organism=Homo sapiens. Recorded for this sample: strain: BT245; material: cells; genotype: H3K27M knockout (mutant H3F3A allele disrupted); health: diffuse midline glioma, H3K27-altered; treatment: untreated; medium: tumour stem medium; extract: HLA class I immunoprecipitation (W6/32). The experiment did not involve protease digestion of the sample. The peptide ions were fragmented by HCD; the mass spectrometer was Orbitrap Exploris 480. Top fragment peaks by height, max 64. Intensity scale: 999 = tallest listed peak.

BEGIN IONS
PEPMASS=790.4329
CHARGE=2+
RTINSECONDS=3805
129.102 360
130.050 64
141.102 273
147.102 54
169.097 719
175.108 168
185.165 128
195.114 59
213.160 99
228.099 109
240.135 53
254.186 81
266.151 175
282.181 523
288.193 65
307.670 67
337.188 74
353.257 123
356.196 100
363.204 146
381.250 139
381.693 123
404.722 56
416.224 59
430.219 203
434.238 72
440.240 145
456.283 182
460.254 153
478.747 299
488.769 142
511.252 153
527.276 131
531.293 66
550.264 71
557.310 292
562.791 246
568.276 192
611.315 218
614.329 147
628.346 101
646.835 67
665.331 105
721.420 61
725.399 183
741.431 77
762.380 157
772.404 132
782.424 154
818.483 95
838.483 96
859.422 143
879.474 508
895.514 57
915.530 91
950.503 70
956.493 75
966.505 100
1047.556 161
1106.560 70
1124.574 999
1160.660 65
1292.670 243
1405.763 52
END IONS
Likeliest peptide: ASSPPAGPPPPPAPALVG 99%
Modified residues: none | Elemental formula: C73H114N18O21 | Precursor mass error: +6.7 ppm | Share of listed intensity explained: 45% | Backbone bonds with an ion: 9 of 17 | From protein: Mitochondrial import receptor subunit TOM40 homolog (TOMM40, O96008) | Residues: 7-24 | Taxon: Homo sapiens | Neutral mass: 1578.851 Da
What each peak is: {"y2": 175.108, "b3-H2O": 228.099, "APA internal": 240.135, "PPA internal": 266.151, "PAL internal": 282.181, "y3": 288.193, "PAPA internal": 337.188, "PPPA internal": 363.204, "PALV internal": 381.250, "PPAPA internal": 434.238, "y5": 456.283, "PPPPA internal": 460.254, "b6": 511.252, "PPPAPA internal": 531.293, "b7-H2O": 550.264, "PPPPPA internal": 557.310, "b7": 568.276, "b8": 665.331, "y8": 721.420, "b9": 762.380, "y9": 818.483, "b10": 859.422, "y10": 915.530, "b11": 956.493, "b13-H2O": 1106.560, "b13": 1124.574, "b15": 1292.670, "b16": 1405.763}